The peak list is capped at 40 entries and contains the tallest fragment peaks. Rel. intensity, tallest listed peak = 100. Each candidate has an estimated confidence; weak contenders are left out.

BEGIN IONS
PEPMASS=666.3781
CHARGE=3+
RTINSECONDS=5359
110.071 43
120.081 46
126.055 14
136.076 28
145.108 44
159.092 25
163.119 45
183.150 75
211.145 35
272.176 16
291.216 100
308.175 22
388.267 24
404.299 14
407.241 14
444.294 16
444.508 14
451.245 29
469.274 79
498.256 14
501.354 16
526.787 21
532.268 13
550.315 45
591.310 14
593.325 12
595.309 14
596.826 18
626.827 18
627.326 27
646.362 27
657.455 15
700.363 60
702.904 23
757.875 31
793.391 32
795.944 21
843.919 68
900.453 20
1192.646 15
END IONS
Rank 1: [+144.1021]-YVWLVYEQDRPLK[+144.1021] (very high)
Modifications: an iTRAQ 4-plex tag on the N-terminus and an iTRAQ 4-plex tag on K13 | Formula: C90[13C]6H145N21[15N]2O23 | Precursor error: +5.0 ppm | Matched intensity: 29% | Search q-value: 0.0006 | Source protein: Phosphatidylethanolamine-binding protein 1 (PEBP1, P30086) | Protein's organism: Homo sapiens | Observed mass: 1996.112 Da | Order not fixed by the main ion series: Y6-D9
Assigned peaks: Y immonium (136.076) | W immonium (159.092) | y1 (291.216) | b1 (308.175) | y2 (404.299) | b2 (407.241) | y3 (501.354) | b3 (593.325) | y8++ (596.826) | y9++ (646.362) | y4 (657.455) | y10++ (702.904) | y11++ (795.944) | y8 (1192.646)

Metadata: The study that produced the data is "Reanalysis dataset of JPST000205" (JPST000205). The sample was sourced from Homo sapiens. Conditions of this sample: strain: HCT116; material: cells; health: colorectal cancer; itraq mix: metastatic clone (116, 117) vs non-metastatic parent clone (114, 115). Proteolytic enzyme: trypsin. Data acquired on LTQ Orbitrap Velos.